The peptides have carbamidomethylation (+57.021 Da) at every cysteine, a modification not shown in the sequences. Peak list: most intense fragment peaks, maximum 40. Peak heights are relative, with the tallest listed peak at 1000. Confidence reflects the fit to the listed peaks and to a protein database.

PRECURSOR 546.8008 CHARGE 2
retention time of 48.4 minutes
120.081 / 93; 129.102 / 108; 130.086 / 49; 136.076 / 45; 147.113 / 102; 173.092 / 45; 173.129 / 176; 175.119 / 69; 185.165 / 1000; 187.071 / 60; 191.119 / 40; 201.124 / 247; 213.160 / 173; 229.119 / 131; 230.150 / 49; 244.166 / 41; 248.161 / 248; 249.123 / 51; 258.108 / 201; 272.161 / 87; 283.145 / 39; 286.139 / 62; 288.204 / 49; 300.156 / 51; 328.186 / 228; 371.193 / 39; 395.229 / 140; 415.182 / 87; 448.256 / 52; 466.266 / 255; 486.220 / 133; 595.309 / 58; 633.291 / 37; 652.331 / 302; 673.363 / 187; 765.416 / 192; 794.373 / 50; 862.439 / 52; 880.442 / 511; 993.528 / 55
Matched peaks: 147.113 -> y1, 248.161 -> y2, 395.229 -> y3, 466.266 -> y4, 595.309 -> y5, 652.331 -> y6, 765.416 -> y7, 880.442 -> y8, 993.528 -> y9, 213.160 -> b2, 328.186 -> b3, 129.102 -> y1-18, 130.086 -> y1-17, 230.150 -> y2-18, 448.256 -> y4-18, 862.439 -> y8-18, 185.165 -> a2, 187.071 -> internal-GE, 201.124 -> internal-ID-28, 229.119 -> internal-ID, 249.123 -> internal-FT, 258.108 -> internal-GEA, 286.139 -> internal-DLG, 300.156 -> internal-LGE, 371.193 -> internal-LGEA, 415.182 -> internal-DLGE, 120.081 -> imm(F)
Best hit: VIDLGEAFTK
Confidence: 99%
Chemical formula: C50H81N11O16 | Precursor mass error: +0.7 ppm | Share of listed intensity explained: 82% | Cleavages seen: 9 of 9 | From protein: Actin-related protein 10 (ACTR10, Q9NZ32) | Position in protein: 17-26 | Organism: Homo sapiens

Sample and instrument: Sampled organism(s): Homo sapiens. Sample details: clinical group: histologically normal; time: adult; material: monocytes; extract: basic reversed-phase peptide fractionation; method: basic reversed-phase fractionation, LTQ Orbitrap Elite; fraction: 20. Fragmentation method: HCD.